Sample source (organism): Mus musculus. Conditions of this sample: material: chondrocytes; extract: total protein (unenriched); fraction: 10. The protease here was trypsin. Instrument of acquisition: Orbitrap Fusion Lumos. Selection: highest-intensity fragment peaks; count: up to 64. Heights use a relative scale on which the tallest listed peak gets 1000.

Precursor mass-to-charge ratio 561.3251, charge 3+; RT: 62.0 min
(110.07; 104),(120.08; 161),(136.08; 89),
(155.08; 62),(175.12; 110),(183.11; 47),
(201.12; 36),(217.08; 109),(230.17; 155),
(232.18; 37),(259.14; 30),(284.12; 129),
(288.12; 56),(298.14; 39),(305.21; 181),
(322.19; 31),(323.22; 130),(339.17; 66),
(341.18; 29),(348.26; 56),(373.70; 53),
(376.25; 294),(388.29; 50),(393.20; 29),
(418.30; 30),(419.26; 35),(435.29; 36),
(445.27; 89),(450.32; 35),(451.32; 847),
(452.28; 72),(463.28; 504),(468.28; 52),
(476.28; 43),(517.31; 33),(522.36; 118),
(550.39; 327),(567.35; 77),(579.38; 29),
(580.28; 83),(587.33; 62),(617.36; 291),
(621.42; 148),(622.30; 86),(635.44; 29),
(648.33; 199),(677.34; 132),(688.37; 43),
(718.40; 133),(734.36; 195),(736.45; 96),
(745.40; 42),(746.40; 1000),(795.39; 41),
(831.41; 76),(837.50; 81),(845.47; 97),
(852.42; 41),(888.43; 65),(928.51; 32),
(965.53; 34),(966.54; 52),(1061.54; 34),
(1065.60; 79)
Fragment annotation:
451.32  y1 +K[+304.2071]
550.39  y2 +V
621.42  y3 +A
736.45  y4 +D
837.50  y5 +T
419.26  y5^2+
1065.60  y7 +EV
376.25  b1 +[+304.2071]-A
463.28  b2 +S
617.36  b4 +PG
746.40  b5 +E
845.47  b6 +V
1061.54  b8 +TD
445.27  b2-18
928.51  b7-18
348.26  a1
435.29  a2
718.40  a5
155.08  int. PG
183.11  int. VT-18
201.12  int. VT
217.08  int. TD
284.12  int. PGE
288.12  int. TDA
305.21  tag ion
Putative peptide: [+304.2071]-ASPGEVTDAVK[+304.2071]
Confidence: very high, 99%
Molecular formula: C61[13C]14H126N14[15N]4O24 | Theoretical neutral mass: 1680.9543 Da | Precursor error: -0.5 ppm | Bonds covered: 9 of 10 | Source protein: 1,5-anhydro-D-fructose reductase (Akr1e2, Q9DCT1) | Position in protein: 14-24